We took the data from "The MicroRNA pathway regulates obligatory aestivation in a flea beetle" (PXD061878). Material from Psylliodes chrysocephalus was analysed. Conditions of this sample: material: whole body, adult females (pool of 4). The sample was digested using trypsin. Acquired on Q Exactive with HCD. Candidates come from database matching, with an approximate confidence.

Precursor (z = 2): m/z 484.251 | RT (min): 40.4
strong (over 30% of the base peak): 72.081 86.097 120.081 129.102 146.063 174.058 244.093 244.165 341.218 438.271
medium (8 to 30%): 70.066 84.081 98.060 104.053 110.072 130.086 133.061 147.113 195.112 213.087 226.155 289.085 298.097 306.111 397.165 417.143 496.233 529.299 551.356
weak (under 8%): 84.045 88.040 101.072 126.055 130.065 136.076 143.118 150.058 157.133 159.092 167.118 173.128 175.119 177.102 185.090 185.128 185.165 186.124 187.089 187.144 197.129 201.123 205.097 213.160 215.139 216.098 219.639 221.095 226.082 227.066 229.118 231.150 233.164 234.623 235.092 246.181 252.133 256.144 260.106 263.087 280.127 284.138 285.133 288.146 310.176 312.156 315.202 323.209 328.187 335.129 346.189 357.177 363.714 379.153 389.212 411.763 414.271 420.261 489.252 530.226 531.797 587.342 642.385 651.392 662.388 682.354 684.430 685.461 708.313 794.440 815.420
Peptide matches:
#1 (ac)-MDQIPPPK, probability 0.99
PTMs: acetylation on the N-terminus; Calculated mass: 966.4845 Da; Matched intensity: 63%; Bond coverage: 7 of 7; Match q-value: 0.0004; Protein match: Spectrin alpha chain (PSYICH_LOCUS6512, A0A9P0G8J2); Protein positions: 1-8; Taxon: Psylliodes chrysocephalus; Neutral mass: 966.487 Da; Stretches of unproven order: none
Assignments: y4 at 438.271, int DQ at 244.093, immonium L/I at 86.097, y1-H2O at 129.102, y2 at 244.165, y3 at 341.218, a1 at 146.063, b1 at 174.058, y1 at 147.113, immonium M at 104.053, immonium P at 70.066, immonium K-NH3 at 84.081, b2 at 289.085, b3 at 417.143, y1-NH3 at 130.086, y2-H2O at 226.155, int PP at 195.112, y5 at 551.356, y7 at 794.440, immonium D at 88.040, int DQI at 357.177, immonium Q-NH3 at 84.045, immonium Q at 101.072, b4 at 530.226, int DQ-CO at 216.098, y3-H2O at 323.209, y4-H2O at 420.261, y6-NH3 at 662.388, int PP-CO at 167.118, y7-NH3++ at 389.212, y4++ at 219.639